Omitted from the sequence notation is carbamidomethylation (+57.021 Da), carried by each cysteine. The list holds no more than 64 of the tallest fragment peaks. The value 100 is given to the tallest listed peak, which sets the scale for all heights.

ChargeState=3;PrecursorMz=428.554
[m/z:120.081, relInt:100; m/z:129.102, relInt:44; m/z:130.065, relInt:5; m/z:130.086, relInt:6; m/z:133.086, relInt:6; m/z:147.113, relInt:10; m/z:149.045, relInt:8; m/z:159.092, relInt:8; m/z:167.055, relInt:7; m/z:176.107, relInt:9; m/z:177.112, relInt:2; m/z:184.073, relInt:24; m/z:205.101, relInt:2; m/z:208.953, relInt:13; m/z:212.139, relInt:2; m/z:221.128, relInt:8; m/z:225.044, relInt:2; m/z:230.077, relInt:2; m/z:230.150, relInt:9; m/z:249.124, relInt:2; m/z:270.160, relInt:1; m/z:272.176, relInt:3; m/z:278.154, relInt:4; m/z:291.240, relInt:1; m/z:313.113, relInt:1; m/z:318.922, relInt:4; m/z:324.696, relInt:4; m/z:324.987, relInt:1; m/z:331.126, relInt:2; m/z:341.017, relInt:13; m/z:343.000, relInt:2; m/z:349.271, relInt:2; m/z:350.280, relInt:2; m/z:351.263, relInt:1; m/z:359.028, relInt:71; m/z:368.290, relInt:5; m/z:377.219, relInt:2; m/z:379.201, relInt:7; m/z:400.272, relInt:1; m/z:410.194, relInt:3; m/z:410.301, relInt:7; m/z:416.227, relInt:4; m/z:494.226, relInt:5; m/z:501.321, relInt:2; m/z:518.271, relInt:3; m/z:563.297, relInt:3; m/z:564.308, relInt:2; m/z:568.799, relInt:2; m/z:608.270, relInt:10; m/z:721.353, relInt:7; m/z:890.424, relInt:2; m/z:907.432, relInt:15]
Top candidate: FTKWINDTMK
Reliability: confident, 99%
Mods: none
Chemical formula: C59H90N14O16S
Explained intensity: 56%
Bond coverage: 9 of 9
Residues the ladder does not order: none
Interpreted peaks:
* 120.081 = imm. F
* 129.102 = y1-H2O
* 907.432 = y7
* 147.113 = y1
* 608.270 = y5
* 230.150 = int TK
* 221.128 = a2
* 159.092 = imm. W
* 721.353 = y6
* 379.201 = y3
* 130.086 = y1-NH3
* 494.226 = y4
* 278.154 = y2
* 416.227 = int TKW
* 563.297 = b4
* 518.271 = y8²⁺
* 249.124 = b2
* 230.077 = int ND
* 212.139 = int TK-H2O
* 331.126 = int NDT
* 377.219 = b3
* 568.799 = y9²⁺
* 313.113 = int NDT-H2O

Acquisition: The sample was obtained from Homo sapiens. enzyme=trypsin. Fragmented by HCD.